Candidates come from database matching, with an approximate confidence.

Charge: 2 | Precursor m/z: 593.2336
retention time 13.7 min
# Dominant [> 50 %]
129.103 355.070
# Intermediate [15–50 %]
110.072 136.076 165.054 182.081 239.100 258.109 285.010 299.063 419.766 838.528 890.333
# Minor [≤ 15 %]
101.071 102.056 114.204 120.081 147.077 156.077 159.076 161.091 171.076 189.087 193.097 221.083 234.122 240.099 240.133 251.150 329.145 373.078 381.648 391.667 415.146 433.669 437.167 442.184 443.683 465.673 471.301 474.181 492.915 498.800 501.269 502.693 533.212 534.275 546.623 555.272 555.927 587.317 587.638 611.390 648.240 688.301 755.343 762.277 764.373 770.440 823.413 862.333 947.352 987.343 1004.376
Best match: GRDGM[Oxidation]DNQGGY, probability 0.99
Matched intensity: 30% | Bonds covered: 6 of 10 | Source protein: Heterogeneous nuclear ribonucleoprotein H3 (HNRNPH3, P31942) | Location: 286-296 | Protein's organism: Homo sapiens | Observed mass: 1184.453 Da
Labelled peaks:
- y1+, 182.081
- y2+, 239.100
- b5+, 533.212
- b6+, 648.240
- b7+, 762.277
- b7++, 381.648
- b8+, 890.333
- b9+, 947.352
- b9++, 474.181
- b10+, 1004.376
- b10++, 502.693
- b5-H2O++, 258.109
- b8-NH3++, 437.167
- b9-NH3++, 465.673
- b10-NH3+, 987.343
- imm(Q), 101.071
- imm(Y), 136.076

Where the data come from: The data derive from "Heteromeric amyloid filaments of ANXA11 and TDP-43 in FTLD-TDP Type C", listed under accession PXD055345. Taxonomy: Homo sapiens. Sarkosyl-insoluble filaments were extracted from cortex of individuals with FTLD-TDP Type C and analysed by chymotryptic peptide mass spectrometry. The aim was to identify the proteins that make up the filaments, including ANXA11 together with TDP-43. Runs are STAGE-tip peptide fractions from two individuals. Sample details: material: prefrontal cortex, sarkosyl-insoluble filament extract; clinical group: FTLD-TDP type C; extract: sarkosyl-insoluble, chymotrypsin digest; fraction: 1. The proteins were cleaved with chymotrypsin. Note that the data were acquired on Q Exactive Plus with HCD fragmentation.